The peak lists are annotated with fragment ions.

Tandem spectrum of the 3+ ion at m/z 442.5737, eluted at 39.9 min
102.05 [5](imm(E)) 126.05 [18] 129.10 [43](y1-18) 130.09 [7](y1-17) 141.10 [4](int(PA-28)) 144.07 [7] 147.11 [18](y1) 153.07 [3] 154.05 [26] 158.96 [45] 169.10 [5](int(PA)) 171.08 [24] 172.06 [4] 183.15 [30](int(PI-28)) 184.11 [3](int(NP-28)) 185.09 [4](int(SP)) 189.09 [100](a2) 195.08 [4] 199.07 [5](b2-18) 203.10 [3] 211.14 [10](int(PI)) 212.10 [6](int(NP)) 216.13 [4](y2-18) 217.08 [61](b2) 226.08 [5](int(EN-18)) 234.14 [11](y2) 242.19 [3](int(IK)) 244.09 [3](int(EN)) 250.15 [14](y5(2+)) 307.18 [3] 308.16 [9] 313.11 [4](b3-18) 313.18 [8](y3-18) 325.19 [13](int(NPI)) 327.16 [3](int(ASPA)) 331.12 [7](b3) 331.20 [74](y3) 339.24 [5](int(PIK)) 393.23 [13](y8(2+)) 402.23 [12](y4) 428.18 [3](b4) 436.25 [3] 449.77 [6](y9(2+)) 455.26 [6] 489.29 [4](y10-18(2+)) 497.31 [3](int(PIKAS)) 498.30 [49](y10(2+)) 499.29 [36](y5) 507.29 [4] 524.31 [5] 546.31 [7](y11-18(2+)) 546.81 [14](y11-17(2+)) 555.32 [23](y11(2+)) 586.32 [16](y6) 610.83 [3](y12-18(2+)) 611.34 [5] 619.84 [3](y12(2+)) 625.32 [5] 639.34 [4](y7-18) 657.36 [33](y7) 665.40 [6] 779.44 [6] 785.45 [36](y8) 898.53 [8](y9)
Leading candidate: SENPIKASPAPSK (99%)
Molecular formula: C57H96N16O20
Bond coverage: 12 of 12
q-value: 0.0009
Order not shown by the fragments: none

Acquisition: Taxonomy: Arabidopsis thaliana. Recorded for this sample: material: seedling nuclei; time: 10 days old; genotype: DEK3 T313D-GFP (phospho-mimic); treatment: GFP immunoprecipitation; extract: anti-GFP pull-down of cross-linked nuclear extract. Cleaved with trypsin. Peptides were fragmented with HCD and the spectra were recorded on Q Exactive.